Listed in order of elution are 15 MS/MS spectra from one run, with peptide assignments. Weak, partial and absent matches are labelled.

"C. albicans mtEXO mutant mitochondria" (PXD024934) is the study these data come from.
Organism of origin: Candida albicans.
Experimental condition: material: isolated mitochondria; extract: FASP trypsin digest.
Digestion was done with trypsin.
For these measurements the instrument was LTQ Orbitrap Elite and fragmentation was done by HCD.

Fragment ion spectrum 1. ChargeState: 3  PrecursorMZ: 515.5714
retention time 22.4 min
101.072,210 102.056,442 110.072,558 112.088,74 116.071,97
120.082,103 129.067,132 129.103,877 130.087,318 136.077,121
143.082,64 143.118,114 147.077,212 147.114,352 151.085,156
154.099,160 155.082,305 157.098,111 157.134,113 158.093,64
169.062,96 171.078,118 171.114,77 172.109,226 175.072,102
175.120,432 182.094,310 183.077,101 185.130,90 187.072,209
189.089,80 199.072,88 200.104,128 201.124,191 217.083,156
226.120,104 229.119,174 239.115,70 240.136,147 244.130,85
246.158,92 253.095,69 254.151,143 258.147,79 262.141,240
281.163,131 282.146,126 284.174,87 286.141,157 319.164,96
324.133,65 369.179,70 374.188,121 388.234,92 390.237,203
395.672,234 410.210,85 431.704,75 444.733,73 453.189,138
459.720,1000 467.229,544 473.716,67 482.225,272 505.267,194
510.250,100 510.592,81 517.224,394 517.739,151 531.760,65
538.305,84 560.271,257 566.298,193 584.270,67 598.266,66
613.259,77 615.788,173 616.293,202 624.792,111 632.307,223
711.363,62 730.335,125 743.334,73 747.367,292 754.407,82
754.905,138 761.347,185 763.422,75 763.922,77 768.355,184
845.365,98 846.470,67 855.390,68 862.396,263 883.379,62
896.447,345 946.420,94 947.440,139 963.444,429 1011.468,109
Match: SSGQHTSVEDENVR (75%) / another sequence or form (25%)
Explained peaks: 101.072 is imm(Q); 102.056 is imm(E); 110.072 is imm(H); 112.088 is imm(R-NH3); 147.077 is a2+; 158.093 is y1-NH3+; 175.072 is b2+; 175.120 is y1+; 388.234 is y3+; 584.270 is y10-H2O++; 598.266 is b6+; 632.307 is y5+; 743.334 is y6-H2O+; 761.347 is y6+; 947.440 is y8+

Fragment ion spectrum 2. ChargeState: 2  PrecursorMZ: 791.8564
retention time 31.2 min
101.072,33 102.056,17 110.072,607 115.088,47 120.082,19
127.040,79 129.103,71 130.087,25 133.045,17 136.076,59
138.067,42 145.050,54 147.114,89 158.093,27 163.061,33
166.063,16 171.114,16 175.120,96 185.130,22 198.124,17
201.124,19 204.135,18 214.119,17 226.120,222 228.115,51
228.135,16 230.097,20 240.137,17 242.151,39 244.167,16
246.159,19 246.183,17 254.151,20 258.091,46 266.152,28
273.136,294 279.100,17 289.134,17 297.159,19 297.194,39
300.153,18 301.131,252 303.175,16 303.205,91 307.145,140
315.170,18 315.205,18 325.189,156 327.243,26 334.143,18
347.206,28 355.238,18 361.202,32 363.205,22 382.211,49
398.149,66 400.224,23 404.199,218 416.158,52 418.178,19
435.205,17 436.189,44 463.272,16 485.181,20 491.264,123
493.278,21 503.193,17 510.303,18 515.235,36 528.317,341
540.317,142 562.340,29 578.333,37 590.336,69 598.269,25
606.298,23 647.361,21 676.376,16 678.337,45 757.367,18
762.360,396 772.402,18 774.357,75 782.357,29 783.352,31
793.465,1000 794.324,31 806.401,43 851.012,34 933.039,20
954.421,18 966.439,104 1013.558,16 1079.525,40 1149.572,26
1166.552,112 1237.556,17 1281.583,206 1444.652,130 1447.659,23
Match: HYDSLC(cam)QTTETAR at M+1 (99%)
Explained peaks: 101.072 is imm(Q); 102.056 is imm(E); 110.072 is imm(H); 133.045 is imm(C(cam)); 136.076 is imm(Y); 158.093 is y1-NH3+; 175.120 is y1+; 246.159 is y2+; 273.136 is a2+; 301.131 is b2+; 347.206 is y3+; 398.149 is b3-H2O+; 416.158 is b3+; 485.181 is b4-H2O+; 503.193 is b4+; 598.269 is b5-H2O+; 678.337 is y6+; 782.357 is precursor-H2O++; 806.401 is y7+; 966.439 is y8+; 1079.525 is y9+; 1166.552 is y10+; 1281.583 is y11+; 1444.652 is y12+

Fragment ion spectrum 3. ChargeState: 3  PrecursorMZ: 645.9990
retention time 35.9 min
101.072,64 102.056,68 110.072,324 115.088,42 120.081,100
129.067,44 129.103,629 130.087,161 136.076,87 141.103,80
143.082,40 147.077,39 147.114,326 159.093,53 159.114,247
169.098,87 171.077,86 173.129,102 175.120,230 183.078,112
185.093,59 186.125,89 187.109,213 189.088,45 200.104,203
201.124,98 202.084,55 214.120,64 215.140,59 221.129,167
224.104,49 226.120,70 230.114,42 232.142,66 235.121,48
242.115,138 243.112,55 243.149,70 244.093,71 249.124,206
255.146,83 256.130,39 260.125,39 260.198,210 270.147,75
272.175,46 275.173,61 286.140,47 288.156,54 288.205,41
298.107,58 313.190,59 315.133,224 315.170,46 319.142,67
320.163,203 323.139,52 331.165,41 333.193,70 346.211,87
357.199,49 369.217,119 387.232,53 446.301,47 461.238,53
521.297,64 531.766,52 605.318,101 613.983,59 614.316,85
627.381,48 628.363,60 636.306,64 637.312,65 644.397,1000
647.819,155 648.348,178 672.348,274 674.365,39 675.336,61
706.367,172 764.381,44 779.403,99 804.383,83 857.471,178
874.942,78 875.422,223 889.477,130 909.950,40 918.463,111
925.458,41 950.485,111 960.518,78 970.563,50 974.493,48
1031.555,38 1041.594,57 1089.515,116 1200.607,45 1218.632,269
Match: VSSSNNKPTSNLTSEEIK at M+1 (90%)
Explained peaks: 102.056 is imm(E); 129.103 is y1-H2O+; 130.087 is y1-NH3+; 147.114 is y1+; 159.114 is a2+; 169.098 is b2-H2O+; 187.109 is b2+; 256.130 is b3-H2O+; 260.198 is y2+; 605.318 is y5+; 706.367 is y6+; 779.403 is y14-NH3++; 874.942 is y16++; 909.950 is y17-NH3++; 918.463 is y17++; 1218.632 is y11+

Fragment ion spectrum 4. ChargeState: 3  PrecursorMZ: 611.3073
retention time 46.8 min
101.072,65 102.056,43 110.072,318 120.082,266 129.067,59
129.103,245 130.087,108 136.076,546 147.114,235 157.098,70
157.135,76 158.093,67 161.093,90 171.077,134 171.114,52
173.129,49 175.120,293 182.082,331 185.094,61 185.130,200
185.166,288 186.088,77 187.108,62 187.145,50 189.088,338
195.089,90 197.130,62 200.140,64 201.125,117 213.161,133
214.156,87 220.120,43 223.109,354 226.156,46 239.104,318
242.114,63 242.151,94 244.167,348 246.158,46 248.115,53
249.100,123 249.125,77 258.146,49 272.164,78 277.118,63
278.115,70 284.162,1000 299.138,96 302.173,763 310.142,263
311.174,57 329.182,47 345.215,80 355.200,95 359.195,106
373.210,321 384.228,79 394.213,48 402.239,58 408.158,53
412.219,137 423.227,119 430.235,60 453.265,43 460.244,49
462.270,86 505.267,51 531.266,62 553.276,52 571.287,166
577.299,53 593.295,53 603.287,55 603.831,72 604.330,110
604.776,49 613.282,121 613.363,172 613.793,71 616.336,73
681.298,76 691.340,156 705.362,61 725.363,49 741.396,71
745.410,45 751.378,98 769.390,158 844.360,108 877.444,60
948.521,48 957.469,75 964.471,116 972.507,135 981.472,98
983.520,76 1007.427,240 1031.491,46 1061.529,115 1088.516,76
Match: SRPETPTPSSVNDSLSR at M+2 (90%)
Explained peaks: 102.056 is imm(E); 158.093 is y1-NH3+; 175.120 is y1+; 462.270 is y4+; 531.266 is y10++; 553.276 is b5-H2O+; 571.287 is b5+; 577.299 is y5+; 691.340 is y6+; 741.396 is a7+; 751.378 is b7-H2O+; 769.390 is b7+; 877.444 is y8+; 964.471 is y9+; 1061.529 is y10+

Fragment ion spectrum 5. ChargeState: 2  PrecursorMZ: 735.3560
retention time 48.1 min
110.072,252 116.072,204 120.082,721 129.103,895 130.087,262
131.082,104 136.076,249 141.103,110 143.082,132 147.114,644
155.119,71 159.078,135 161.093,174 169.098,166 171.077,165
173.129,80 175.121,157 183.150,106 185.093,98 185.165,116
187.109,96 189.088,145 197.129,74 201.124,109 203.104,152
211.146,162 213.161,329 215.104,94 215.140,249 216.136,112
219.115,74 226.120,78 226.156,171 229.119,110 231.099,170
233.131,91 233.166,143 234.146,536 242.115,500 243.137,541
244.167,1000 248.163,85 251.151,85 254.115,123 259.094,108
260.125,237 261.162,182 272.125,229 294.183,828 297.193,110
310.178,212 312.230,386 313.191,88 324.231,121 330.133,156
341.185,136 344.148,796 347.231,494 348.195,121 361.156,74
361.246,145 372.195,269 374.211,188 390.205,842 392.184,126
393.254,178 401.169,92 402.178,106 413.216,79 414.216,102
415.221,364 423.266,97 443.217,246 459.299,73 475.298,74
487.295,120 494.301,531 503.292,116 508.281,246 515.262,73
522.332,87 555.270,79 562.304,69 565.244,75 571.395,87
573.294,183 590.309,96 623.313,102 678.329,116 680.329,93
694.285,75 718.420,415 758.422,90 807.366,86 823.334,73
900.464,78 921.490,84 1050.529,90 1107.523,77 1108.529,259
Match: STTEEYTYHIPK at M+1 (99%)
Explained peaks: 110.072 is imm(H); 129.103 is y1-H2O+; 130.087 is y1-NH3+; 136.076 is imm(Y); 147.114 is y1+; 161.093 is a2+; 171.077 is b2-H2O+; 189.088 is b2+; 226.156 is y2-H2O+; 244.167 is y2+; 272.125 is b3-H2O+; 401.169 is b4-H2O+; 758.422 is y6+; 921.490 is y7+; 1050.529 is y8+

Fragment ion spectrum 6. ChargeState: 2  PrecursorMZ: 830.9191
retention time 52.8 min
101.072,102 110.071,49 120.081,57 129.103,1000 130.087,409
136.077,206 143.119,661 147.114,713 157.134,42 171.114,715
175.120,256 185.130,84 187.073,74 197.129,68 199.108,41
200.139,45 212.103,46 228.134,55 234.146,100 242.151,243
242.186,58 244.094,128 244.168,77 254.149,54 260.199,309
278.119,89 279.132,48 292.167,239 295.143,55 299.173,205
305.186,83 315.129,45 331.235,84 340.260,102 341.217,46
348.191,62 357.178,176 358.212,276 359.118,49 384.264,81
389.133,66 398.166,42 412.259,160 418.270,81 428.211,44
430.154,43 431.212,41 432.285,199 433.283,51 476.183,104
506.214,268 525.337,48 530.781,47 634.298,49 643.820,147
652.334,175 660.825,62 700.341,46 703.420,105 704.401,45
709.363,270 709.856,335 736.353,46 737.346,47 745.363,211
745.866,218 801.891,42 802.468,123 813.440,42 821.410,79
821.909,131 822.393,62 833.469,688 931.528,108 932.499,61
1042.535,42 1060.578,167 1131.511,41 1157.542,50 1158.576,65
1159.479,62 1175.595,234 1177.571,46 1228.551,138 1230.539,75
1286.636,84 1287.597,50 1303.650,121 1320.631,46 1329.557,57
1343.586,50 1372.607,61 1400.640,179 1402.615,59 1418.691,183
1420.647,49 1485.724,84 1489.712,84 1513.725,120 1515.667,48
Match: GLADQDEEVRDTALK at M+1 (99%)
Explained peaks: 101.072 is imm(Q); 129.103 is y1-H2O+; 130.087 is y1-NH3+; 143.119 is a2+; 147.114 is y1+; 157.134 is internal LA-CO; 171.114 is b2+; 185.130 is internal LA; 187.073 is internal AD; 242.151 is b3+; 242.186 is y2-H2O+; 244.094 is internal DQ; 260.199 is y2+; 315.129 is internal ADQ; 331.235 is y3+; 357.178 is b4+; 432.285 is y4+; 530.781 is y9++; 643.820 is y11-NH3++; 652.334 is y11++; 703.420 is y6+; 736.353 is y13-H2O++; 745.363 is y13++; 745.866 is y13++ 13C; 821.410 is precursor-H2O++; 821.909 is precursor-NH3++; 931.528 is y8+; 1060.578 is y9+; 1158.576 is y10-NH3+; 1175.595 is y10+; 1228.551 is b11+; 1286.636 is y11-NH3+; 1303.650 is y11+; 1400.640 is b13+; 1418.691 is y12+; 1485.724 is a14+; 1489.712 is y13+; 1513.725 is b14+

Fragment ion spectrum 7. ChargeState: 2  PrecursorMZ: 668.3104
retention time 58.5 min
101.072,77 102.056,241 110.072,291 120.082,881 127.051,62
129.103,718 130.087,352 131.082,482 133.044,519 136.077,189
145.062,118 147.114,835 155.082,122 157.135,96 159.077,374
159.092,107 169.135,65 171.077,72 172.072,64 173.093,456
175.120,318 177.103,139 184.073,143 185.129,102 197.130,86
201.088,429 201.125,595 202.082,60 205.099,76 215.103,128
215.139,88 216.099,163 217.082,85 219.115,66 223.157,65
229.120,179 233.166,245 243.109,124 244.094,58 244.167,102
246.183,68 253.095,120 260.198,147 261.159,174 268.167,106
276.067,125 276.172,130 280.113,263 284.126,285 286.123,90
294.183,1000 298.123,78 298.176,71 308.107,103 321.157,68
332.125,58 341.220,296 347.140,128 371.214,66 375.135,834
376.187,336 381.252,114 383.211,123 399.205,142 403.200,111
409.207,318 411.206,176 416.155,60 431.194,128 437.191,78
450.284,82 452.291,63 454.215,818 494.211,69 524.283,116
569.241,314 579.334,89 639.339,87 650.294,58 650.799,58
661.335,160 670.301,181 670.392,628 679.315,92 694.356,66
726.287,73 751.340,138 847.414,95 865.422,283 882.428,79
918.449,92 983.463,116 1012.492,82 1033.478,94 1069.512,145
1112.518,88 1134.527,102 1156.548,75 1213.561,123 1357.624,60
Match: AETDAWHDYVK at M+1 (99%)
Explained peaks: 102.056 is imm(E); 110.072 is imm(H); 129.103 is y1-H2O+; 130.087 is y1-NH3+; 136.077 is imm(Y); 147.114 is y1+; 159.092 is imm(W); 173.093 is a2+; 201.088 is b2+; 246.183 is y2+; 284.126 is b3-H2O+; 661.335 is y5+; 847.414 is y6+; 918.449 is y7+; 1033.478 is y8+; 1134.527 is y9+

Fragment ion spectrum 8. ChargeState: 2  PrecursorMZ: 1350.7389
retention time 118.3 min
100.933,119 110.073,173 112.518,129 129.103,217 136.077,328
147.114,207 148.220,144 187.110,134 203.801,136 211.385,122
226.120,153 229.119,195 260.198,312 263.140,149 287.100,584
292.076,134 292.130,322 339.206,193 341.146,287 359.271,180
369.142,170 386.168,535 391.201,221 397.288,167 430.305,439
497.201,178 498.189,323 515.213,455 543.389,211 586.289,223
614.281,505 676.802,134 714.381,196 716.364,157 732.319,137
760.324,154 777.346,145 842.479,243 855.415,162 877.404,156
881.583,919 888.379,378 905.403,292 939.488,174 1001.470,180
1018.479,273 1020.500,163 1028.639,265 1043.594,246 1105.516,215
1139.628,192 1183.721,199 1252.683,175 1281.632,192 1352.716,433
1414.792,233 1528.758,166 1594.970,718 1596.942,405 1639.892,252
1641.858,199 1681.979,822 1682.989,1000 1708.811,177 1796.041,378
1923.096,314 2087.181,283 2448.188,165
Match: GNDVEVYQISPSNLSSKPQLIAVLK at M+1 (95%)
Explained peaks: 129.103 is y1-H2O+; 136.077 is imm(Y); 147.114 is y1+; 226.120 is internal PQ; 229.119 is internal VE; 260.198 is y2+; 263.140 is internal VY; 287.100 is b3+; 292.130 is internal YQ; 339.206 is internal PQL; 359.271 is y3+; 369.142 is b4-NH3+; 386.168 is b4+; 391.201 is internal VYQ; 430.305 is y4+; 497.201 is b5-H2O+; 498.189 is b5-NH3+; 515.213 is b5+; 543.389 is y5+; 586.289 is a6+; 614.281 is b6+; 760.324 is b7-NH3+; 777.346 is b7+; 877.404 is a8+; 881.583 is y8+; 888.379 is b8-NH3+; 905.403 is b8+; 1001.470 is b9-NH3+; 1018.479 is b9+; 1043.594 is y19++; 1105.516 is b10+; 1594.970 is y15+; 1681.979 is y16+; 1682.989 is y16+ 13C

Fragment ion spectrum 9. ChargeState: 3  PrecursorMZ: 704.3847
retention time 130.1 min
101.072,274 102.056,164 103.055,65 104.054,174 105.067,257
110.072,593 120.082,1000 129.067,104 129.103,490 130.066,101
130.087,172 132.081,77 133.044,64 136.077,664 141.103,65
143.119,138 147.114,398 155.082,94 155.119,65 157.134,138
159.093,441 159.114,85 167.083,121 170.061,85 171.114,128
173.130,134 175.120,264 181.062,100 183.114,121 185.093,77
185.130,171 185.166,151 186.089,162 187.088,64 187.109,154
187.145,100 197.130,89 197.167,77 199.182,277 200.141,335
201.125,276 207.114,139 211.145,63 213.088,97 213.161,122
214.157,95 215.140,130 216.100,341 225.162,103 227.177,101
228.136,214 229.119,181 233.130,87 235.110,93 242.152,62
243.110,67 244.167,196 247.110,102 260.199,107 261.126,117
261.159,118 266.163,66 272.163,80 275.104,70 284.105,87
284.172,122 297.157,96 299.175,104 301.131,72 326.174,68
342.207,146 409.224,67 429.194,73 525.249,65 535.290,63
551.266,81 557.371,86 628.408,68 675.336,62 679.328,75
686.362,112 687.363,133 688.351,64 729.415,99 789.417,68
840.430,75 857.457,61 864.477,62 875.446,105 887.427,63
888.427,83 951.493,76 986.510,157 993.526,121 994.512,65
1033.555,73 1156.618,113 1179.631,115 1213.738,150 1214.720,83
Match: WNQIGQLLGIEQGQFIHK at M+2 (95%)
Explained peaks: 101.072 is imm(Q); 102.056 is imm(E); 110.072 is imm(H); 120.082 is imm(F); 129.103 is y1-H2O+; 130.087 is y1-NH3+; 147.114 is y1+; 159.093 is imm(W); 266.163 is y2-H2O+; 284.105 is b2-NH3+; 284.172 is y2+; 299.175 is internal QIG; 301.131 is b2+; 429.194 is b3+; 525.249 is b4-NH3+; 729.415 is y6+; 840.430 is b7+; 857.457 is y7+; 986.510 is y8+; 993.526 is b9-NH3+; 1156.618 is y10+

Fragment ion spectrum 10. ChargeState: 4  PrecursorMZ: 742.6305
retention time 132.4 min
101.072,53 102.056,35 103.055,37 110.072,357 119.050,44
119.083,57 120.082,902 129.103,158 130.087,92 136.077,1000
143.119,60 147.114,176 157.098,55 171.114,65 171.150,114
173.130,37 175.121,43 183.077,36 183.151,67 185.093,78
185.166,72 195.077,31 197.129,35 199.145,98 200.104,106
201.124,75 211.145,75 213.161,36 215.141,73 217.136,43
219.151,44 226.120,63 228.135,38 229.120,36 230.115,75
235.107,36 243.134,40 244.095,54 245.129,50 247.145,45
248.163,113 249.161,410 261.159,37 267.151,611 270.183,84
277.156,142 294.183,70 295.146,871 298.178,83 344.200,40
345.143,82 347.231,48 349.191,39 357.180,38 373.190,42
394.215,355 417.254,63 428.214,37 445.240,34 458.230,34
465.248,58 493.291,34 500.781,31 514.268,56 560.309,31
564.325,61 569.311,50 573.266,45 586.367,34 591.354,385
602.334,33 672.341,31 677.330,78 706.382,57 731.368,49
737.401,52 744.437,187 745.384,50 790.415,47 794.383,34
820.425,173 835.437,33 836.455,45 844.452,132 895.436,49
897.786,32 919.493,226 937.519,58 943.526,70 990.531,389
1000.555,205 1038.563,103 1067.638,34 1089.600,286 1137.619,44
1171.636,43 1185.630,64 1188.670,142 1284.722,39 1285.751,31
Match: YLTQDLVNNHVGNDFVHPIIYGYFK at M+1 (80%) / another sequence or form (20%)
Explained peaks: 101.072 is imm(Q); 110.072 is imm(H); 120.082 is imm(F); 129.103 is y1-H2O+; 130.087 is y1-NH3+; 136.077 is imm(Y); 147.114 is y1+; 249.161 is a2+; 277.156 is b2+; 294.183 is y2+; 345.143 is internal TQD; 357.180 is internal QDL; 458.230 is internal LTQD; 500.781 is y8++; 514.268 is y4+; 569.311 is y9++; 677.330 is y5+; 790.415 is y6+; 1000.555 is y8+; 1137.619 is y9+

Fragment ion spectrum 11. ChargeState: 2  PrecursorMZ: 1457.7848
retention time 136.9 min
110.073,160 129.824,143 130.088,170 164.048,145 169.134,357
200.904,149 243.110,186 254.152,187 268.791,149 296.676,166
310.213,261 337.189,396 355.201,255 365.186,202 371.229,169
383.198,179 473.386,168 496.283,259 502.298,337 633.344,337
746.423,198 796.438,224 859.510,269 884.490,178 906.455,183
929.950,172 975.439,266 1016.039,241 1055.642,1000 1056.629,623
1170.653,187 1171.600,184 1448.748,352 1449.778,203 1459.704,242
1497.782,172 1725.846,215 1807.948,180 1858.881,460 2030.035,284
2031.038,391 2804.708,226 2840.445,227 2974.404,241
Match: EGPVIFVAAPHHN(deam)QFVDPVLLMNQIK (60%) / EGPVIFVAAPHHNQFVDPVLLMNQIK at M+1 (15%) / EGPVIFVAAPHHNQ(deam)FVDPVLLMNQIK (15%)
Explained peaks under the best match: 110.073 is imm(H); 130.088 is y1-NH3+; 243.110 is internal NQ; 254.152 is internal GPV; 310.213 is internal PVI; 355.201 is a4+; 365.186 is b4-H2O+; 371.229 is y3-NH3+; 383.198 is b4+; 496.283 is b5+; 502.298 is y4+; 633.344 is y5+; 746.423 is y6+; 859.510 is y7+; 884.490 is b9+; 1016.039 is y17++; 1055.642 is y9+; 1170.653 is y10+; 1448.748 is precursor-H2O++; 2031.038 is y17+

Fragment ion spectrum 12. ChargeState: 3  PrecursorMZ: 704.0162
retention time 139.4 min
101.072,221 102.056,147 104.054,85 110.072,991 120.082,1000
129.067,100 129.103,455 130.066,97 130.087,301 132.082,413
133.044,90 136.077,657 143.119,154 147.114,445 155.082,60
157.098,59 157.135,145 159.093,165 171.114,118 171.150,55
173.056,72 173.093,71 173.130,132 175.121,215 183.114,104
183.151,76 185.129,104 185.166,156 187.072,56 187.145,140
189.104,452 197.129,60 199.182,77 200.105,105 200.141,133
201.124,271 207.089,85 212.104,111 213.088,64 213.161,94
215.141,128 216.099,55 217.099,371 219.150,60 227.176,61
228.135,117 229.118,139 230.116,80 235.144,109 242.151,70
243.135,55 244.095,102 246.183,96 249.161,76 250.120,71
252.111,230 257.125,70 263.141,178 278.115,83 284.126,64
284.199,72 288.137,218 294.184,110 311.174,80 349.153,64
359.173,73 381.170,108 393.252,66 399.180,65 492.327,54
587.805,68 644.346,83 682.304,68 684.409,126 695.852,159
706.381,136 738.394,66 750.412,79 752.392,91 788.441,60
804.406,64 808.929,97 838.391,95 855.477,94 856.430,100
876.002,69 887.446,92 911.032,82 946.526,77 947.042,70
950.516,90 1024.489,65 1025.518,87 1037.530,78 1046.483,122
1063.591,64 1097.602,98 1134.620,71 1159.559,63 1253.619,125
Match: HNFPDAVGLIGEDALSSAFK plus a sodium ion in place of a proton (+21.982 Da), site not determined (40%) / another sequence or form (60%)
Explained peaks: 110.072 is imm(H); 120.082 is imm(F); 129.103 is y1-H2O+; 130.087 is y1-NH3+; 147.114 is y1+; 183.114 is y3++; 228.135 is internal AVG; 252.111 is b2+; 284.126 is internal PDA; 284.199 is internal GLI; 294.184 is y2+; 359.173 is internal NFP; 381.170 is b3-H2O+; 399.180 is b3+; 682.304 is b6+; 706.381 is y7-NH3+; 838.391 is b8+; 856.430 is y17++; 1046.483 is y10+; 1159.559 is y11+

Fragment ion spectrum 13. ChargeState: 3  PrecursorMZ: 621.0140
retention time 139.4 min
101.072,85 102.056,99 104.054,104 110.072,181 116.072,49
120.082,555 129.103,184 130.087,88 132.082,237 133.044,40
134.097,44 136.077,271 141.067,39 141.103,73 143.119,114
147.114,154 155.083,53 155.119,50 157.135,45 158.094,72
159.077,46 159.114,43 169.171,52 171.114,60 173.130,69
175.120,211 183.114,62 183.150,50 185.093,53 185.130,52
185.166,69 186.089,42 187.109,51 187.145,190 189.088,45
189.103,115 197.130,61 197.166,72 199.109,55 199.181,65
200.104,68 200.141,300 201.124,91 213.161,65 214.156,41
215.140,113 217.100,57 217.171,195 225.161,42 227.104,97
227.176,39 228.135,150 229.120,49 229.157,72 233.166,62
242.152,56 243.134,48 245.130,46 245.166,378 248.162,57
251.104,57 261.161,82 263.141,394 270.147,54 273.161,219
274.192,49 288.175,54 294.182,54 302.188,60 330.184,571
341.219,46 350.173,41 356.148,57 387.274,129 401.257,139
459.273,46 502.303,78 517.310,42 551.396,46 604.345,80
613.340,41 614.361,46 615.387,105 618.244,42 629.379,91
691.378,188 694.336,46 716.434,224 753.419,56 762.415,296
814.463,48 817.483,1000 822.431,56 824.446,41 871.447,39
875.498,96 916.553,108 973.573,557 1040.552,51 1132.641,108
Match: NILTGGSIDLIASSLQTR at M+2 (85%) / another sequence or form (15%)
Explained peaks: 101.072 is imm(Q); 158.094 is y1-NH3+; 175.120 is y1+; 200.141 is a2+; 228.135 is b2+; 341.219 is b3+; 517.310 is y4+; 604.345 is y5+; 691.378 is y6+; 762.415 is y7+; 871.447 is b9+; 875.498 is y8+

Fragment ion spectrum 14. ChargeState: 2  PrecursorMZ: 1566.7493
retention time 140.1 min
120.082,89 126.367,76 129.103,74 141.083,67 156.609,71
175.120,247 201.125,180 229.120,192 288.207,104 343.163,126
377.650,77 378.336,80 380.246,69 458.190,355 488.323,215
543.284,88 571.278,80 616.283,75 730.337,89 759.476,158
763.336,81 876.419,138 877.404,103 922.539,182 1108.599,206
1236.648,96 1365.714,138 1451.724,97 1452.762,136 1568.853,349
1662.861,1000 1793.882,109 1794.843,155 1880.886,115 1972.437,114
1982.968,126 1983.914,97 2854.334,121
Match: DLNDITGFDGTTSMPNSGAQGEYTGLSLIR at M+2 (99%)
Explained peaks: 120.082 is imm(F); 175.120 is y1+; 201.125 is a2+; 229.120 is b2+; 288.207 is y2+; 343.163 is b3+; 458.190 is b4+; 488.323 is y4+; 543.284 is a5+; 571.278 is b5+; 759.476 is y7+; 876.419 is b8+; 922.539 is y8+; 1108.599 is y10+; 1236.648 is y11+; 1451.724 is y14+; 1662.861 is y16+; 1793.882 is y17+; 1880.886 is y18+

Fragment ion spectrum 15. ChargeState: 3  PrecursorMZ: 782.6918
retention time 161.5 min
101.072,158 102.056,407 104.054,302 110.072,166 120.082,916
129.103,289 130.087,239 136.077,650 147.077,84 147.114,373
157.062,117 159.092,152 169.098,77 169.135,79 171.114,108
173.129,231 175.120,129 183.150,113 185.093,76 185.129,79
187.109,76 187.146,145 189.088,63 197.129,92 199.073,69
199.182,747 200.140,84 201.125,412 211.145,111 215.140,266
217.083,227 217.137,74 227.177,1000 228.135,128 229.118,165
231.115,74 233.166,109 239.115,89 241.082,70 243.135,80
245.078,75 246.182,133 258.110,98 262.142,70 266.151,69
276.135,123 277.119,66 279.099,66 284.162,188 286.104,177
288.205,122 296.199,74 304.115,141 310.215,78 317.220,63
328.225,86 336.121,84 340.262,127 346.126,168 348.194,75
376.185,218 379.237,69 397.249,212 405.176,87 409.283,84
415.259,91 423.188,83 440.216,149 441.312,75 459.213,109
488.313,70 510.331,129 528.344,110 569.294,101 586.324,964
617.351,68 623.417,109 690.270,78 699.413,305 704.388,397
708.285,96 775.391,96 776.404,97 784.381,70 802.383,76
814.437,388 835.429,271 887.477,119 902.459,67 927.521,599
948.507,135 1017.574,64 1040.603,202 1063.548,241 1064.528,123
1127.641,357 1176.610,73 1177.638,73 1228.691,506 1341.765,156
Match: SSEFQEMNSELDLMSEELVK at M+1 (85%) / SSEFQEMN(deam)SELDLMSEELVK (15%)
Explained peaks under the best match: 101.072 is imm(Q); 102.056 is imm(E); 104.054 is imm(M); 120.082 is imm(F); 129.103 is y1-H2O+; 130.087 is y1-NH3+; 147.077 is a2+; 147.114 is y1+; 157.062 is b2-H2O+; 246.182 is y2+; 286.104 is b3-H2O+; 304.115 is b3+; 346.126 is internal SEE; 405.176 is internal EFQ; 459.213 is internal SEEL; 488.313 is y4+; 617.351 is y5+; 690.270 is b6-H2O+; 704.388 is y6+; 708.285 is b6+; 835.429 is y7+; 948.507 is y8+; 1063.548 is y9+; 1176.610 is y10+